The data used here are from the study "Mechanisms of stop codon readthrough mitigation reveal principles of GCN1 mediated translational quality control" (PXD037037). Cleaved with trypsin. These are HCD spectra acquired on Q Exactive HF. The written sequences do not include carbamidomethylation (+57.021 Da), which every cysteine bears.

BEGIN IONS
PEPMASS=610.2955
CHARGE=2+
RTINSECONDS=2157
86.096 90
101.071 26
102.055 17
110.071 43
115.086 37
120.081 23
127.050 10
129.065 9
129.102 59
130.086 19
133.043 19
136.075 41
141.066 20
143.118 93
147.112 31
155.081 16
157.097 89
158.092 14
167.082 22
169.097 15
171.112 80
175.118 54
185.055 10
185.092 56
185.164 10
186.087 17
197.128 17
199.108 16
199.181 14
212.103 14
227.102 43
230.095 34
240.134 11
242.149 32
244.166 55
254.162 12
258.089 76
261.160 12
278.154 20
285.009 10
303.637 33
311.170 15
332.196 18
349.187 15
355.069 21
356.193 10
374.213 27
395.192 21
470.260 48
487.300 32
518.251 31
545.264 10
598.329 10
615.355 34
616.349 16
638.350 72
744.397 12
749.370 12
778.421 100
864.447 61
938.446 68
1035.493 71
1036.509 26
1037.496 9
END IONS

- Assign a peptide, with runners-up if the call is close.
  PSPCYQLAQR (very high)

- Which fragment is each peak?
  86.096,immonium L/I
101.071,immonium Q
133.043,immonium C(cam)
136.075,immonium Y
157.097,a2
158.092,y1-NH3
167.082,b2-H2O
175.118,y1
185.092,b2
374.213,y3
487.300,y4
518.251,y8^2
598.329,y5-NH3
615.355,y5
778.421,y6
938.446,y7
1035.493,y8

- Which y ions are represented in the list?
  y1, y3, y4, y5, y6, y7 and y8.

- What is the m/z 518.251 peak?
  m/z 518.251 is identified as y8^2, representing the last 8 residues (PCYQLAQR), charge 2+.

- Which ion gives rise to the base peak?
  m/z 778.421 = y6; the last 6 residues (YQLAQR), charge 1+.

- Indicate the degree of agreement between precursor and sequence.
  The calculated value is m/z 610.2980, and the resulting error is -4.2 ppm.